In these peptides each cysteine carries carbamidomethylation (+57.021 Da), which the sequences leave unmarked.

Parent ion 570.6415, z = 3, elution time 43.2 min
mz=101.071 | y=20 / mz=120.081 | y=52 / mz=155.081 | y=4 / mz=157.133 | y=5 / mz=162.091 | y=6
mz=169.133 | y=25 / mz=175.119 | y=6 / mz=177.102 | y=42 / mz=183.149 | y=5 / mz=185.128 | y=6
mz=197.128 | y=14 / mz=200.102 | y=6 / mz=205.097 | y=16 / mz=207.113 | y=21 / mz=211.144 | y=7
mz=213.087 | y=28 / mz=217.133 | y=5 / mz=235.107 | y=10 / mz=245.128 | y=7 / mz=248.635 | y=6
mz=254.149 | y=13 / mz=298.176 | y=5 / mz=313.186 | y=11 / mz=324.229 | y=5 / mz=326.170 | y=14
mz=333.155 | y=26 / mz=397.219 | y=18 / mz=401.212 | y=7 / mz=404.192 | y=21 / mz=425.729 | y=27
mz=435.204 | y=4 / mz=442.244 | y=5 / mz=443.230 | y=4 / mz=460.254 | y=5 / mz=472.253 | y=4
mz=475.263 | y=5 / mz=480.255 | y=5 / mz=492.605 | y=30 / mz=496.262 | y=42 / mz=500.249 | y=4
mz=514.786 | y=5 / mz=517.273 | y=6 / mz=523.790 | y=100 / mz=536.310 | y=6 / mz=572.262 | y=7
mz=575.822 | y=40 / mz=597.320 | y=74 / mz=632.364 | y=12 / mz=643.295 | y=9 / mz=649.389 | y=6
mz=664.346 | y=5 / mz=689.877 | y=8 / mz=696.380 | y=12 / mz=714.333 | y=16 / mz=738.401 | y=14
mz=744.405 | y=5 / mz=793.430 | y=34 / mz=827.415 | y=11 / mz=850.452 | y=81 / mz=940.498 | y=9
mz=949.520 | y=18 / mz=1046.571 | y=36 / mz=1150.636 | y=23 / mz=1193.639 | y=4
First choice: GFQALFPVGPVTPSHR
Certainty: 0.99
Calculated monoisotopic mass: 1708.9049 Da
Precursor mass error: -1.3 ppm
Matched intensity: 65%
Bonds covered: 11 of 15
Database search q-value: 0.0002
Measured neutral mass: 1708.903 Da
Residues whose order the peaks leave open: G1-F2, V11-T12, P13-H15
Peak assignments:
mz=101.071 | y=20 | label=imm Q / mz=120.081 | y=52 | label=imm F / mz=155.081 | y=4 | label=int GP / mz=157.133 | y=5 | label=int AL-28 / mz=162.091 | y=6 | label=?
mz=169.133 | y=25 | label=int PV-28 / mz=175.119 | y=6 | label=y(1) / mz=177.102 | y=42 | label=a(2) / mz=183.149 | y=5 | label=? / mz=185.128 | y=6 | label=int AL
mz=197.128 | y=14 | label=int PV / mz=200.102 | y=6 | label=int QA / mz=205.097 | y=16 | label=b(2) / mz=207.113 | y=21 | label=? / mz=211.144 | y=7 | label=?
mz=213.087 | y=28 | label=? / mz=217.133 | y=5 | label=int FP-28 / mz=235.107 | y=10 | label=? / mz=245.128 | y=7 | label=int FP / mz=248.635 | y=6 | label=y(4)^2
mz=254.149 | y=13 | label=int PVG / mz=298.176 | y=5 | label=int PVT / mz=313.186 | y=11 | label=int QAL / mz=324.229 | y=5 | label=? / mz=326.170 | y=14 | label=?
mz=333.155 | y=26 | label=b(3) / mz=397.219 | y=18 | label=y(7)^2 / mz=401.212 | y=7 | label=int FPVG / mz=404.192 | y=21 | label=b(4) / mz=425.729 | y=27 | label=y(8)^2
mz=435.204 | y=4 | label=? / mz=442.244 | y=5 | label=? / mz=443.230 | y=4 | label=? / mz=460.254 | y=5 | label=int FQAL / mz=472.253 | y=4 | label=?
mz=475.263 | y=5 | label=y(9)^2 / mz=480.255 | y=5 | label=? / mz=492.605 | y=30 | label=? / mz=496.262 | y=42 | label=y(4) / mz=500.249 | y=4 | label=b(5)-17
mz=514.786 | y=5 | label=y(10)-18^2 / mz=517.273 | y=6 | label=b(5) / mz=523.790 | y=100 | label=y(10)^2 / mz=536.310 | y=6 | label=? / mz=572.262 | y=7 | label=?
mz=575.822 | y=40 | label=? / mz=597.320 | y=74 | label=? / mz=632.364 | y=12 | label=? / mz=643.295 | y=9 | label=? / mz=649.389 | y=6 | label=?
mz=664.346 | y=5 | label=b(6) / mz=689.877 | y=8 | label=? / mz=696.380 | y=12 | label=y(6) / mz=714.333 | y=16 | label=? / mz=738.401 | y=14 | label=?
mz=744.405 | y=5 | label=y(14)-18^2 / mz=793.430 | y=34 | label=y(7) / mz=827.415 | y=11 | label=? / mz=850.452 | y=81 | label=y(8) / mz=940.498 | y=9 | label=?
mz=949.520 | y=18 | label=y(9) / mz=1046.571 | y=36 | label=y(10) / mz=1150.636 | y=23 | label=? / mz=1193.639 | y=4 | label=y(11)

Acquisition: Recorded for this sample: run type: standard; material: synthetic tryptic peptide pool. For these measurements the instrument was Orbitrap Fusion ETD and fragmentation was done by HCD. Origin: chemical peptide synthesis.